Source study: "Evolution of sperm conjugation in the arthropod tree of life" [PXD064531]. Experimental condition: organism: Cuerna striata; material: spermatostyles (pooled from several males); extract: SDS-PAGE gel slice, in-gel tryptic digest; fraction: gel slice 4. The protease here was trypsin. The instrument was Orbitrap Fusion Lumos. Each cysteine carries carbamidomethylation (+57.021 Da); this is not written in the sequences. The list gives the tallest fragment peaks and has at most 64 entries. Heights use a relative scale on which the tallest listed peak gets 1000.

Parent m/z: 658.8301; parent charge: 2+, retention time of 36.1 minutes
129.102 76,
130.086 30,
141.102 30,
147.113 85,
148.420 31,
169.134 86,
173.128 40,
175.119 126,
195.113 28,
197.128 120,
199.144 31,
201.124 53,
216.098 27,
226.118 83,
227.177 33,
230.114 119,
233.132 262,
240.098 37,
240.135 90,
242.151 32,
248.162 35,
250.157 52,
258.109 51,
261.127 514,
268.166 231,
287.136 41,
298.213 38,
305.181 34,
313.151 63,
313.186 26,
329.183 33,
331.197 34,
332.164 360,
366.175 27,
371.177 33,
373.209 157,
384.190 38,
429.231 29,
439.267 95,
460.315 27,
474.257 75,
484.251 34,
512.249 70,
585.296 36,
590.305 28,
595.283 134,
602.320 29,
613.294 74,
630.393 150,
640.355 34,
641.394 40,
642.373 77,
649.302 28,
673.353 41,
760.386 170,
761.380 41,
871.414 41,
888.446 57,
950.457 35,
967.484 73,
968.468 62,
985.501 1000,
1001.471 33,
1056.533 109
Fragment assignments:
129.102 y_1-H2O
130.086 y_1-NH3
147.113 y_1
197.128 b_2-CH4SO
216.098 int(QS)
226.118 int(PQ)
230.114 int(QT)
233.132 a_2
261.127 b_2
268.166 b_3-CH4SO
287.136 int(QSA)
313.151 int(PQS)
332.164 b_3
373.209 y_3
384.190 int(APQS)
474.257 y_4
484.251 y_9-H2O++
512.249 int(PQSAQ)
602.320 y_5
613.294 int(PQSAQT)
673.353 y_6
760.386 y_7
871.414 y_8-NH3
888.446 y_8
967.484 y_9-H2O
968.468 y_9-NH3
985.501 y_9
1056.533 y_10
Best candidate: M[+15.9949]LAPQSAQTPEK (0.99)
PTMs: oxidation on M1
Formula: C55H93N15O20S
Theoretical neutral mass: 1315.6442 Da
Precursor mass error: +1.1 ppm
Backbone bonds with an ion: 9 of 11
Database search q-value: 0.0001
Observed mass: 1315.646 Da
Order not shown by the fragments: M1-L2, P10-E11